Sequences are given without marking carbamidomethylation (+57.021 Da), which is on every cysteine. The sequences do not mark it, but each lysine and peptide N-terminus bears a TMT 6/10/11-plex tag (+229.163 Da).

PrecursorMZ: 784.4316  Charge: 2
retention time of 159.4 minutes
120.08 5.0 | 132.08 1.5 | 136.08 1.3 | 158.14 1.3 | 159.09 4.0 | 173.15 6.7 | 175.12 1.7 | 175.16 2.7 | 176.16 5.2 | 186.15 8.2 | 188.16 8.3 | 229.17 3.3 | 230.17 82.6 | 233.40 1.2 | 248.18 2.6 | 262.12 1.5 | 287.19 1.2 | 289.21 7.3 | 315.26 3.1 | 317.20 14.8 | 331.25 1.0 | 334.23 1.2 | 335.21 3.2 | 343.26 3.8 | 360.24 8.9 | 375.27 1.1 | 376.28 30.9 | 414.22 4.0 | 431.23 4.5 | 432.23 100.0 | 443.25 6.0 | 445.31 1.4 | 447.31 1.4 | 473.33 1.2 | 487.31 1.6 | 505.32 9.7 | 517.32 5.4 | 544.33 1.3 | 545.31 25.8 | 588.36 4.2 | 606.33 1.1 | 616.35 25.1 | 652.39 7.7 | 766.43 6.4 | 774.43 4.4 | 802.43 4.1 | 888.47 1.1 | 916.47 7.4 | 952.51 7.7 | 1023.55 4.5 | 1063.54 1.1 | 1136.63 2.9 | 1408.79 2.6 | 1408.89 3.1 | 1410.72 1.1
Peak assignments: 120.08 -> F immonium; 159.09 -> W immonium; 230.17 -> tag ion; 262.12 -> internal-NF; 289.21 -> a1; 317.20 -> b1; 376.28 -> y1; 414.22 -> b2-H2O; 432.23 -> b2; 487.31 -> y2-H2O; 505.32 -> y2; 517.32 -> a3; 545.31 -> b3; 588.36 -> a4; 616.35 -> b4; 652.39 -> y3; 766.43 -> y4; 774.43 -> a5; 802.43 -> b5; 916.47 -> b6; 952.51 -> y5; 1023.55 -> y6; 1063.54 -> b7; 1136.63 -> y7
Rank 1: SDIAWNFEK (confidence 0.99)
Molecular formula: C67[13C]8H112N14[15N]2O20; Calculated mass: 1566.8448 Da; Error: +2.5 ppm; Intensity explained: 80%; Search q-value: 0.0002; Order not fixed by the main ion series: none

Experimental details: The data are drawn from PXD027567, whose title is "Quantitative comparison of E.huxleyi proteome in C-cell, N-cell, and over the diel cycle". The sample comes from Emiliania huxleyi. The proteins had been digested by trypsin. The fragmentation method was HCD, and the measurements were made on Q Exactive HF.